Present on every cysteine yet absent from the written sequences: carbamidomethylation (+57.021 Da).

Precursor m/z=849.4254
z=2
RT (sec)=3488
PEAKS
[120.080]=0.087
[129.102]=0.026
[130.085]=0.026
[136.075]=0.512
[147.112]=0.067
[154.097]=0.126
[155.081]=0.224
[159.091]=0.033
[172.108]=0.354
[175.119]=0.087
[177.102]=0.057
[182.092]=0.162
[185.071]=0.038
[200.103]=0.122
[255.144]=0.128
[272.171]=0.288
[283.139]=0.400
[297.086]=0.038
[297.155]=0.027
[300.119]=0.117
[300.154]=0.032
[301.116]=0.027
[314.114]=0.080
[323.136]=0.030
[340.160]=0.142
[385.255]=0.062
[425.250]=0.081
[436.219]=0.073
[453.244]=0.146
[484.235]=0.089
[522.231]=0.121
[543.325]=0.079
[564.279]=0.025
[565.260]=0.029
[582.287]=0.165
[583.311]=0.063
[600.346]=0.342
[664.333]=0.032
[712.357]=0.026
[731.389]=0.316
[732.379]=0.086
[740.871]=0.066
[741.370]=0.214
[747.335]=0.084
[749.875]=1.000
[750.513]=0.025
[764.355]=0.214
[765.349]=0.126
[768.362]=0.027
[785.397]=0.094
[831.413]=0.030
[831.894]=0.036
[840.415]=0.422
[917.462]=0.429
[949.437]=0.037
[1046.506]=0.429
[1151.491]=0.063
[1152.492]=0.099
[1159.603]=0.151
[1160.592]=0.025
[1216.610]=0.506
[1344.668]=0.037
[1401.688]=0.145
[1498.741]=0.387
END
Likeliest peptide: QAPGQGLEWMGIINPS
How sure: high
Competing matches: none
Modified residues: none
Monoisotopic mass: 1696.8243 Da
Mass error: +7.0 ppm
Matched intensity: 49%
Cleavages seen: 10 of 15
Protein: Immunoglobulin heavy variable 1-46 (IGHV1-46, P01743)
Protein positions: 58-73
Taxon: Homo sapiens
Precursor neutral mass: 1696.836 Da
Residues whose order the peaks leave open: Q1-A2, I12-S16
Fragment assignments:
155.081  int PG
159.091  Imm-W
172.108  a2+
182.092  b2-H2O+
200.103  b2+
297.155  b3+
300.119  y3-NH3+
522.231  b6-NH3+
543.325  y5+
583.311  y6-NH3+
600.346  y6+
731.389  y7+
764.355  b8-NH3+
840.415  precursor-H2O++
917.462  y8+
949.437  b9-H2O+
1046.506  y9+
1159.603  y10+
1216.610  y11+
1344.668  y12+
1401.688  y13+
1498.741  y14+

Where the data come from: Origin (species): Homo sapiens. Sample details: material: serum antibodies; extract: desmoglein affinity-purified (bound) fraction; method: LC-MS/MS, Q Exactive Plus. Which fragmentation method? HCD.